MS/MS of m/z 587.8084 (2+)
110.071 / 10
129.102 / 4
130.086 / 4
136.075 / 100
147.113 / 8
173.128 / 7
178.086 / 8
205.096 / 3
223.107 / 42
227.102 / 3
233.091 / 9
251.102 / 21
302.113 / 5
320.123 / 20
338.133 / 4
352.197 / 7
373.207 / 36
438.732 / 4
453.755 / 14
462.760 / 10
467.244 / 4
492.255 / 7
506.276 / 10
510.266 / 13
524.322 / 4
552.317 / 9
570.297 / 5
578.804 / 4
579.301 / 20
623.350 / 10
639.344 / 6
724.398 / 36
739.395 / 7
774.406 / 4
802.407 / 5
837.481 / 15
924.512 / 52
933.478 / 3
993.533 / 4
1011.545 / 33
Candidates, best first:
#1 YSSLTLHPEK, confident
Theoretical neutral mass: 1173.6030 Da
Error: -0.6 ppm
Backbone bonds with an ion: 8 of 9
Precursor neutral mass: 1173.602 Da
Order taken from the database: P8-E9
Peak assignments:
  147.11 y1
  373.21 y3
  510.27 y4
  623.35 y5
  724.40 y6
  837.48 y7
  924.51 y8
  462.76 y8 2+
  1011.55 y9
  506.28 y9 2+
  251.10 b2
  338.13 b3
  802.41 b7
  129.10 y1-H2O
  130.09 y1-NH3
  492.26 y4-H2O
  453.76 y8-H2O 2+
  993.53 y9-H2O
  233.09 b2-H2O
  320.12 b3-H2O
  223.11 a2
  578.80 precursor-H2O 2+
  227.10 int PE
  352.20 int TLH
  110.07 imm(H)
  136.08 imm(Y)

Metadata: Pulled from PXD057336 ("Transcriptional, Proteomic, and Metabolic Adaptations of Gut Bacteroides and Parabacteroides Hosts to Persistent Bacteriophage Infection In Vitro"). Proteins were cut into peptides with trypsin. Precursors were fragmented using HCD; instrument: Orbitrap Exploris 480.